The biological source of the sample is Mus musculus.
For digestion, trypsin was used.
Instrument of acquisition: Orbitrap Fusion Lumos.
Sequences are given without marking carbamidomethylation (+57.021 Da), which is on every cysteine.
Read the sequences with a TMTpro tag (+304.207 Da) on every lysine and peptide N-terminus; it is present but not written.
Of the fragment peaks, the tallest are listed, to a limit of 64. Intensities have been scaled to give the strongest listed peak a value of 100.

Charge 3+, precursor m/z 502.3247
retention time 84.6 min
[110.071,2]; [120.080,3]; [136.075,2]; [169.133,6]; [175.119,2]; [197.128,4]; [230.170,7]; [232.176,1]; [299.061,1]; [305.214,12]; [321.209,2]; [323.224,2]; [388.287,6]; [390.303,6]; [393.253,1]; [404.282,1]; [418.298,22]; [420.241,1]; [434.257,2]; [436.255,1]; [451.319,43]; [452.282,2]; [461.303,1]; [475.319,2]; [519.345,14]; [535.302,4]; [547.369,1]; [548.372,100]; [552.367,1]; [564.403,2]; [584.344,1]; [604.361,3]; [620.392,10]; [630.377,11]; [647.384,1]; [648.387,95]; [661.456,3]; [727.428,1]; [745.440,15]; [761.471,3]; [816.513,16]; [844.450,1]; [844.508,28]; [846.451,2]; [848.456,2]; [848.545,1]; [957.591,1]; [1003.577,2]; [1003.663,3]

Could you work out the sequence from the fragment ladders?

The uncharged mass of the precursor at m/z 502.3247 (3+) is 1503.952 Da.

Starting from water plus a proton (19.018), the y series reads from the C-terminus:
y1 451.319: +432.301 = K(+304.21)
y2 548.372: +97.053 = P
y3 661.456: +113.084 = L/I
Remainder from the last y ion to MH+: 843.50 = an unresolved gap

Start at 1.007 (a proton) and follow the b series from the N-terminus:
b1 418.298: +417.291 = L/I with the terminal +304.21
b2 519.345: +101.047 = T
b3 648.387: +129.042 = E
b4 745.440: +97.053 = P
b5 844.508: +99.068 = V
b6 957.591: +113.083 = L/I
Spacing between the final b ion and MH+ minus water: 529.36 = perhaps K(+304.21) + P (order unknown)

LTEPVIPK matches; calculated mass 1503.952 Da. The steps do not tell L from I, so the letters chosen there are not shown by the ladders.

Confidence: very high, 99%
Marked peaks:
  548.372 y2+
  648.387 b3+
  451.319 y1+
  844.508 b5+
  418.298 b1+
  816.513 a5+
  745.440 b4+
  519.345 b2+
  305.214 cleaved tag
  630.377 b3-H2O+
  620.392 a3+
  169.133 int. PV-CO
  390.303 a1+
  197.128 int. PV
  661.456 y3+
  957.591 b6+
  727.428 b4-H2O+